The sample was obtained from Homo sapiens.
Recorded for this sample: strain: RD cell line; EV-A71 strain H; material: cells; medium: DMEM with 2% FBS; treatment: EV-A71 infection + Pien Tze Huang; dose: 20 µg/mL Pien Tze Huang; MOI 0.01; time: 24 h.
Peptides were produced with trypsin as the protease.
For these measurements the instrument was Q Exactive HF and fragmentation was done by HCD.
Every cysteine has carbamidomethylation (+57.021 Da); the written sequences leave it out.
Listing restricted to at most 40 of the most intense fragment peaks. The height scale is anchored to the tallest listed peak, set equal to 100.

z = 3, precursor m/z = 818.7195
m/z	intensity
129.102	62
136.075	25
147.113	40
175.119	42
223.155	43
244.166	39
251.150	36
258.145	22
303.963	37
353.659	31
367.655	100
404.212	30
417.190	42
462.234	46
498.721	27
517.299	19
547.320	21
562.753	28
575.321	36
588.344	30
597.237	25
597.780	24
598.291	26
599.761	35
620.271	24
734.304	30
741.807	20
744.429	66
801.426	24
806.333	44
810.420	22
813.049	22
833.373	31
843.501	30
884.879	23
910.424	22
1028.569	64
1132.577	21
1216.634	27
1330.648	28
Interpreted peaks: 147.113 [y1], 404.212 [y3], 517.299 [y4], 744.429 [y7], 843.501 [y8], 1330.648 [y12], 251.150 [b2], 734.304 [b6], 367.655 [b6 2+], 833.373 [b7], 417.190 [b7 2+], 498.721 [b8 2+], 562.753 [b9 2+], 620.271 [b10 2+], 741.807 [b12 2+], 806.333 [b13 2+], 129.102 [y1-H2O], 258.145 [y2-H2O], 223.155 [a2], 813.049 [precursor-NH3 3+], 136.075 [Imm-Y]
Sequence: HIDCAHVYQN[+0.9840]ENEVGVAIQEK
Match confidence: 0.90
Lower-ranked matches: HIDCAHVYQNEN[+0.9840]EVGVAIQEK 0.10
Modified residues: deamidation on N10
Formula: C104H160N30O37S
Theoretical neutral mass: 2453.1281 Da
Share of listed intensity explained: 56%
Cleavages seen: 12 of 20
Protein: Aldo-keto reductase family 1 member B1 (AKR1B1, P15121)
Location: 42-62
Taxon: Homo sapiens